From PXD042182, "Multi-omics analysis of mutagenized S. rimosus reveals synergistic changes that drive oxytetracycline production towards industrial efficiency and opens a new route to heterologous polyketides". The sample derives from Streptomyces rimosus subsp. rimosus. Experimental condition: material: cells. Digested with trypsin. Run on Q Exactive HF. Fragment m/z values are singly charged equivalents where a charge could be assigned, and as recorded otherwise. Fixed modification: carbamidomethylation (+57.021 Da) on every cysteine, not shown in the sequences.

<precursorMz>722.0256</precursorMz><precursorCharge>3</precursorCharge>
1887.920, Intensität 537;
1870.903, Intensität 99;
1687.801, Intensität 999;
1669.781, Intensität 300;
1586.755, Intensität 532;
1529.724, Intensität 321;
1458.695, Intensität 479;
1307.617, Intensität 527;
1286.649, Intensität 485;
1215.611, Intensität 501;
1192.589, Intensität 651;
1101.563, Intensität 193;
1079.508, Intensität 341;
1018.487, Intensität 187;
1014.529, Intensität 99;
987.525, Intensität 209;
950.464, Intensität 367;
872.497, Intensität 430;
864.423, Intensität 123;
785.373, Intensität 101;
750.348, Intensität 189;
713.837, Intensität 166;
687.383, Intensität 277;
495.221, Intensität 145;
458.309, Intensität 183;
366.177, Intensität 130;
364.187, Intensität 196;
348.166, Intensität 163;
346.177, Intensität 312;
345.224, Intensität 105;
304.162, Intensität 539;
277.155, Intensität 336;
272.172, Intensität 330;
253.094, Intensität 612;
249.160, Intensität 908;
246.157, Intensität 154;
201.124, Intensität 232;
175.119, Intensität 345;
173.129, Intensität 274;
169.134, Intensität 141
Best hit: YISITGAGDANNDGKNDLVAR [99%]
Elemental formula: C90H146N28O34 | Calculated mass: 2163.0556 Da | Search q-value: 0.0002 | Protein match: VCBS repeat-containing protein (SRIMR7_05710, A0ABY3YUD6) | Location: 136-156 | Organism: Streptomyces rimosus | Order not fixed by the main ion series: Y1-I2, G8-D9, G14-K15, N16-D17
Matched peaks: 175.119 -> y1, 246.157 -> y2, 345.224 -> y3, 458.309 -> y4, 687.383 -> y6, 872.497 -> y8, 987.525 -> y9, 1101.563 -> y10, 1215.611 -> y11, 1286.649 -> y12, 1458.695 -> y14, 1529.724 -> y15, 1586.755 -> y16, 1687.801 -> y17, 1887.920 -> y19, 277.155 -> b2, 364.187 -> b3, 785.373 -> y16-NH3++, 1669.781 -> y17-H2O, 1870.903 -> y19-NH3, 346.177 -> b3-H2O, 249.160 -> a2, 173.129 -> IS-CO internal, 201.124 -> IS internal